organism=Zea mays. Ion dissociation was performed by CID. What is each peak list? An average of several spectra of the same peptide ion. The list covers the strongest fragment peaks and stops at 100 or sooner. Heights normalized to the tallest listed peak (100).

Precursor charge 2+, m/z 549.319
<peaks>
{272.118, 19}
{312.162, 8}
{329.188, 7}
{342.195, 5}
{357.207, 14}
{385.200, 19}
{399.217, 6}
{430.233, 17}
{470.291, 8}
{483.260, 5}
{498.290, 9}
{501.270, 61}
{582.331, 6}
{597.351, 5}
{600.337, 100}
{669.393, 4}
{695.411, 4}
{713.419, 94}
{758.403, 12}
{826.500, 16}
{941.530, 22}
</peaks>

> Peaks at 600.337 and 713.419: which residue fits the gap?
The spacing comes out at 113.082. That corresponds to leucine or isoleucine (L/I), residue mass 113.084.

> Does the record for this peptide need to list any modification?
Negative.

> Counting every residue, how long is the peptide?
Length: 11 residues.

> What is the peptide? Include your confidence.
{"GVDLLVATPGR": 0.99}

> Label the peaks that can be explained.
y3 = 329.188 | y4 = 430.233 | y5 = 501.270 | y6 = 600.337 | y7 = 713.419 | y8 = 826.500 | y9 = 941.530 | b3 = 272.118 | b4 = 385.200 | b5 = 498.290 | b6 = 597.351 | y3-17 = 312.162 | y5-18 = 483.260 | y6-18 = 582.331 | y7-18 = 695.411 | a4 = 357.207 | a5 = 470.291 | int DLL = 342.195